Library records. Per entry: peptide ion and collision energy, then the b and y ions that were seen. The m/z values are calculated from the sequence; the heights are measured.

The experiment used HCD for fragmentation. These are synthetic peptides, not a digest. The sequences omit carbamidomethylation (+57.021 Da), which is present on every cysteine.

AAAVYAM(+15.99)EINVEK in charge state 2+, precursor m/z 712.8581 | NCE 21
143.081|60 b2, 147.113|70 y1, 214.119|360 b3, 276.155|180 y2, 313.187|470 b4, 375.224|80 y3, 476.250|220 b5, 489.267|230 y4, 547.287|110 b6, 556.768|180 y9^2+
602.351|80 y5, 606.302|250 y10^2+, 641.821|210 y11^2+, 677.340|30 y12^2+, 694.323|50 b7, 731.393|100 y6, 823.365|50 b8, 878.429|250 y7, 936.450|130 b9, 949.466|549 y8
1050.492|40 b10, 1112.529|999 y9, 1149.561|120 b11, 1211.598|110 y10, 1278.604|50 b12, 1282.635|30 y11

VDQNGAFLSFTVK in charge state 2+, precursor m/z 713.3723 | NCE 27
147.113|140 y1, 215.103|260 b2, 246.181|80 y2, 343.161|270 b3, 347.229|200 y3, 421.245|10 y7^2+, 457.204|160 b4, 494.297|180 y4, 514.226|50 b5, 581.329|619 y5
585.263|60 b6, 606.325|240 y11^2+, 663.838|70 y12^2+, 694.413|619 y6, 732.331|40 b7, 841.482|999 y7, 845.415|40 b8, 912.519|340 y8, 969.540|859 y9, 1083.583|829 y10
1211.642|110 y11, 1326.669|140 y12

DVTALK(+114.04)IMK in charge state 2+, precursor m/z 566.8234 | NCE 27
147.113|220 y1, 215.103|390 b2, 278.153|120 y2, 316.150|150 b3, 373.733|20 y5^2+, 387.187|100 b4, 391.237|90 y3, 459.776|460 y7^2+, 500.271|60 b5, 509.310|40 y8^2+
633.375|320 y4, 742.409|50 b6, 746.459|400 y5, 817.496|440 y6, 855.493|20 b7, 918.544|999 y7, 986.534|60 b8

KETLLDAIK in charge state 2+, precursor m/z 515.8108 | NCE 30
147.113|999 y1, 258.145|174 b2, 260.197|196 y2, 331.234|217 y3, 350.697|43 b6^2+, 386.216|43 b7^2+, 446.261|152 y4, 559.345|217 y5, 585.361|65 b5, 700.388|196 b6
771.425|174 b7, 773.477|500 y7, 884.509|109 b8, 902.519|391 y8

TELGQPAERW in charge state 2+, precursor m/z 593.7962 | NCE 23
205.097|20 y1, 231.098|440 b2, 344.182|160 b3, 361.198|40 y2, 393.698|10 y6^2+, 401.203|50 b4, 478.751|190 y8^2+, 490.241|20 y3, 491.751|30 b9^2+, 529.262|220 b5
543.272|10 y9^2+, 561.278|20 y4, 658.331|999 y5, 786.389|90 y6, 826.394|40 b8, 843.411|370 y7, 956.495|350 y8, 982.495|20 b9

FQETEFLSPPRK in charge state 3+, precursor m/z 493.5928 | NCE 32
147.113|20 y1, 249.163|160 y4^2+, 276.134|190 b2, 292.679|100 y5^2+, 303.214|20 y2, 400.267|190 y3, 405.177|50 b3, 422.756|50 y7^2+, 487.277|20 y8^2+, 497.319|879 y4
506.225|40 b4, 537.801|50 y9^2+, 584.352|999 y5, 602.322|60 y10^2+, 635.267|110 b5, 666.351|20 y11^2+, 697.436|300 y6, 782.336|60 b6, 844.504|150 y7, 973.547|60 y8
1074.594|30 y9

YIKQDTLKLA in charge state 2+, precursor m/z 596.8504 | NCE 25
203.139|250 y2, 277.155|220 b2, 331.234|130 y3, 405.250|50 b3, 444.318|20 y4, 458.777|450 y8^2+, 495.785|350 b8^2+, 515.319|80 y9^2+, 533.308|50 b4, 545.366|60 y5
552.327|999 b9^2+, 648.335|80 b5, 660.393|70 y6, 749.383|60 b6, 788.451|170 y7, 862.467|350 b7, 916.546|420 y8, 990.562|290 b8, 1029.630|20 y9